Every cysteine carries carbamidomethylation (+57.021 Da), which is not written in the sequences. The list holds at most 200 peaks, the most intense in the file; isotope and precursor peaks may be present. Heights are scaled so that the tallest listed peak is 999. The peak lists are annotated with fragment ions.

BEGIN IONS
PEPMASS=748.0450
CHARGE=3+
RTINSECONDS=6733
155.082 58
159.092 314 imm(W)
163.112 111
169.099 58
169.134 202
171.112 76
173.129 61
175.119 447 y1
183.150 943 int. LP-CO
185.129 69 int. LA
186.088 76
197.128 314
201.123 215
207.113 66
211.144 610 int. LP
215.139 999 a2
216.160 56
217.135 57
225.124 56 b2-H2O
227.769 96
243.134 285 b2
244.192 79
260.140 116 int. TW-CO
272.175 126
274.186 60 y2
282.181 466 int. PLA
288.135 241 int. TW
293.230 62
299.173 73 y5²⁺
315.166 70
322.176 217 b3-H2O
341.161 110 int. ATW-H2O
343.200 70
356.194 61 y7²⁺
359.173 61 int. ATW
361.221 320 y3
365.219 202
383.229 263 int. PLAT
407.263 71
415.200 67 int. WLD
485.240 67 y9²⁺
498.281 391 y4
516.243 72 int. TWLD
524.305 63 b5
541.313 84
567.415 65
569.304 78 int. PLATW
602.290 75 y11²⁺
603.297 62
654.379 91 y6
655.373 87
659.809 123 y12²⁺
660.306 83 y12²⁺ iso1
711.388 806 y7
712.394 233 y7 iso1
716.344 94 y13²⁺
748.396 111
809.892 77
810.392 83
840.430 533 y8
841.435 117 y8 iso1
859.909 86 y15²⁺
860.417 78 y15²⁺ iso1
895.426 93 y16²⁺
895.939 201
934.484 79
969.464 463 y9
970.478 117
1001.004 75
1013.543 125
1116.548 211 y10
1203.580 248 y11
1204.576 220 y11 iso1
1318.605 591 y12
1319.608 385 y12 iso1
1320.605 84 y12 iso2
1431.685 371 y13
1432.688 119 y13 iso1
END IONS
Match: ELPLATWLDSFEEGGVHSVR, probability 99%
Modified residues: none
Monoisotopic mass: 2241.1066 Da
Error: +2.9 ppm
Intensity explained: 78%
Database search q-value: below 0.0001

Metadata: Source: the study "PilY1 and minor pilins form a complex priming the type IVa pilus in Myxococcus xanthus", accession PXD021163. The sample under study is from Myxococcus xanthus DK 1622. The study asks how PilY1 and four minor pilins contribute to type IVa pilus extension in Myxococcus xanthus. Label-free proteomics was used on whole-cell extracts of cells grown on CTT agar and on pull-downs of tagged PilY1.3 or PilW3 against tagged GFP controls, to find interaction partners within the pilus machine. Conditions of this sample: strain: DK1622 derivative. Peptides were generated by digestion with trypsin. These spectra were measured on Q Exactive.